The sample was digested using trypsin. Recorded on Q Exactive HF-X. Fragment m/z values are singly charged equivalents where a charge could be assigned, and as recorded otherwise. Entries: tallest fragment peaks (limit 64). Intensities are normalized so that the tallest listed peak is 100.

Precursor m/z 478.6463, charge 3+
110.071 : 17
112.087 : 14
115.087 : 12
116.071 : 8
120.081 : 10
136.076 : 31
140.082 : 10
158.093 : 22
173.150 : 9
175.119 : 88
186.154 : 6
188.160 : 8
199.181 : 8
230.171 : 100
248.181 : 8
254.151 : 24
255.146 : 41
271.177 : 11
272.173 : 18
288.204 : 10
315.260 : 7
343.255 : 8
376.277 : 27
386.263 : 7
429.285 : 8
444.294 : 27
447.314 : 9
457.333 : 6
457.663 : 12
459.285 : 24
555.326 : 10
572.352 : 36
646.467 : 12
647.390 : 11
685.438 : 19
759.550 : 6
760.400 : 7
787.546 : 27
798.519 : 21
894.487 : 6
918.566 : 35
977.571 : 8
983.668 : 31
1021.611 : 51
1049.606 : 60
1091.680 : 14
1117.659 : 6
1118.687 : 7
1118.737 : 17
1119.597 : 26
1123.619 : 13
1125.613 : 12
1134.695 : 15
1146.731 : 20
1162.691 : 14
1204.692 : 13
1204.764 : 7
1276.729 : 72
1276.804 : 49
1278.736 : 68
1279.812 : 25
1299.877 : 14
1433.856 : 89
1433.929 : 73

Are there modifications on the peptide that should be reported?
Yes. Mods: a TMT 6/10/11-plex tag on the N-terminus and a TMT 6/10/11-plex tag on K3.

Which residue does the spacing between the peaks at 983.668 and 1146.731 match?
The spacing comes out at 163.063. That corresponds to tyrosine (Y), residue mass 163.063.

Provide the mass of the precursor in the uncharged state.
1432.917 Da, from (m/z − 1.00728) × 3.

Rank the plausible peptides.
[TMT6plex]-LSK[TMT6plex]PVYLR [95%]

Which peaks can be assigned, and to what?
y1+ at 175.119, y2+ at 288.204, y5+ at 647.390, y7+ at 1091.680, b1+ at 343.255, b3+ at 787.546, b5+ at 983.668, b6+ at 1146.731, y1-NH3+ at 158.093, y2-NH3+ at 271.177, a1+ at 315.260, a3+ at 759.550, a6+ at 1118.737, parent+ at 1433.929, imm(R-NH3) at 112.087, imm(Y) at 136.076, cleaved tag at 230.171

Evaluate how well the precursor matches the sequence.
The theoretical value, m/z 478.6463, yields a relative error of -0.1 ppm.

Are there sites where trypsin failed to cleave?
Missed cleavages: none.